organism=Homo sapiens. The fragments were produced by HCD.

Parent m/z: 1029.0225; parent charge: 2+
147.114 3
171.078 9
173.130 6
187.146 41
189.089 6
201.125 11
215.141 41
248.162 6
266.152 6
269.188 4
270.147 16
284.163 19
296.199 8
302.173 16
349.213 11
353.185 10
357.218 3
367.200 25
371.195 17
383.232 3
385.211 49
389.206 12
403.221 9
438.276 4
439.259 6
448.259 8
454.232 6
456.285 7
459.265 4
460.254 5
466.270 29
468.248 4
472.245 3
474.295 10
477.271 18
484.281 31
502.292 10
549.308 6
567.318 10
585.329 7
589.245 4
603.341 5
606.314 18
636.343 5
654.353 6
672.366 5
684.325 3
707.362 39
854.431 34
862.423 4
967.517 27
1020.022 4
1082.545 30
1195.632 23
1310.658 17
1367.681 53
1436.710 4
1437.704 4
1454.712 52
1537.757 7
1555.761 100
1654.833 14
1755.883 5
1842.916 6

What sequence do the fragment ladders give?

The precursor m/z of 1029.0225 at charge 2+ translates to a neutral mass of 2056.030 Da.

y series, read from the C-terminus, starting from water plus a proton (19.018):
y1 147.114: +128.096 = K
y2 248.162: +101.048 = T
y3 349.213: +101.051 = T
y4 477.271: +128.058 = Q
y5 606.314: +129.043 = E
y6 707.362: +101.048 = T
y7 854.431: +147.069 = F
y8 967.517: +113.086 = L/I
y9 1082.545: +115.028 = D
y10 1195.632: +113.087 = L/I
y11 1310.658: +115.026 = D
y12 1367.681: +57.023 = G
y13 1454.712: +87.031 = S
y14 1555.761: +101.049 = T
y15 1654.833: +99.072 = V
y16 1755.883: +101.050 = T
y17 1842.916: +87.033 = S
From the last y ion to the intact peptide (MH+): 214.12 = maybe L/I + T; order not shown

b series from the N-terminal end, starting value H+ (1.007):
b2 215.141: +214.134 = maybe L/I + T; order not shown
b3 302.173: +87.032 = S
b4 403.221: +101.048 = T
b5 502.292: +99.071 = V
b6 603.341: +101.049 = T
b? 862.423: +259.082 = maybe C(+57.02) + V, or M + Q; order not shown

That gives [214.134]STVTSGDLDLFTEQTTK; these steps do not settle the rest. L is written for L/I.

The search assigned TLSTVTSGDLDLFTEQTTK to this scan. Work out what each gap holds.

214.134: TL, 214.132 by calculation
The peptide's calculated mass is 2056.021 Da.

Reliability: high
Interpreted peaks: 147.114 -> y1, 171.078 -> int(ST-H2O), 173.130 -> int(LS-CO), 187.146 -> a2, 189.089 -> int(ST), 201.125 -> int(LS), 215.141 -> b2, 248.162 -> y2, 284.163 -> b3-H2O, 302.173 -> b3, 349.213 -> y3, 385.211 -> b4-H2O, 389.206 -> int(STVT), 403.221 -> b4, 474.295 -> a5, 477.271 -> y4, 484.281 -> b5-H2O, 502.292 -> b5, 585.329 -> b6-H2O, 603.341 -> b6, 606.314 -> y5, 672.366 -> b7-H2O, 707.362 -> y6, 854.431 -> y7, 862.423 -> b9, 967.517 -> y8, 1020.022 -> prec-H2O 2+, 1082.545 -> y9, 1195.632 -> y10, 1310.658 -> y11, 1367.681 -> y12, 1436.710 -> y13-H2O, 1437.704 -> y13-H2O iso1, 1454.712 -> y13, 1537.757 -> y14-H2O, 1555.761 -> y14, 1654.833 -> y15, 1755.883 -> y16, 1842.916 -> y17